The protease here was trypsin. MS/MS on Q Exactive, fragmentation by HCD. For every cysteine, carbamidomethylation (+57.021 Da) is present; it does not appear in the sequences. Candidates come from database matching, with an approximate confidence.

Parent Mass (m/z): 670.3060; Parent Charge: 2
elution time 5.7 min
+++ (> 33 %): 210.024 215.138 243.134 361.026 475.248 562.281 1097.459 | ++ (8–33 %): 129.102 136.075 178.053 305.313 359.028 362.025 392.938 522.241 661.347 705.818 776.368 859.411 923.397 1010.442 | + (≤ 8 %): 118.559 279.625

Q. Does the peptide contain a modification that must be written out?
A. Yes. To report: oxidation on M5.

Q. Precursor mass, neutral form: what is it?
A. Multiplying (m/z − 1.00728) by 2 gives a neutral mass of 1338.597 Da.

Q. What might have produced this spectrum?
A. LESSM[+15.9949]DVSPSSGK, probability 99%

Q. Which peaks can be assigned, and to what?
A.
129.102	y(1)-18
215.138	a(2)
243.134	b(2)
475.248	y(5)
562.281	y(6)
661.347	y(7)
776.368	y(8)
859.411	y(9)-64
923.397	y(9)
1010.442	y(10)
1097.459	y(11)